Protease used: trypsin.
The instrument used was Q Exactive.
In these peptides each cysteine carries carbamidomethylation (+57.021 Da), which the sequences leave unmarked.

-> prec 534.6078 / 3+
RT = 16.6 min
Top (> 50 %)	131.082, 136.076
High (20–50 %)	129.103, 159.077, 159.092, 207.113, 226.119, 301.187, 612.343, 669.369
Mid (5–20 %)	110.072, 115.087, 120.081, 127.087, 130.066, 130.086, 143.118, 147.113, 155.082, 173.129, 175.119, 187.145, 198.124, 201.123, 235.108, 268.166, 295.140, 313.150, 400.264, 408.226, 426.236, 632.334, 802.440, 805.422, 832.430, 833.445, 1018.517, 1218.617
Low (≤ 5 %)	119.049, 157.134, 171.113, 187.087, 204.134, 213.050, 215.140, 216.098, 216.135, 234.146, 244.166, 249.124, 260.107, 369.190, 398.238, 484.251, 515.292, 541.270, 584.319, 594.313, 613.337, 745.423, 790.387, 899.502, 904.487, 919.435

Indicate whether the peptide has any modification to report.
No, there is none to report.

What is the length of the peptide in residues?
The peptide has 14 residues.

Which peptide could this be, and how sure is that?
SAPQSLWYGPDRPK, probability 99%

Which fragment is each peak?
ion	m/z
GP-CO internal	127.087
y1-H2O	129.103
y1-NH3	130.086
a2	131.082
imm Y	136.076
y1	147.113
GP internal	155.082
b2	159.077
imm W	159.092
SL-CO internal	173.129
PQ-CO internal	198.124
SL internal	201.123
QS internal	216.098
PQ internal	226.119
y2	244.166
PQS-H2O internal	295.140
PQS internal	313.150
PDR internal	369.190
y3	400.264
PQSL internal	426.236
y4	515.292
y5	612.343
y6	669.369
y7	832.430
y8	1018.517
y10	1218.617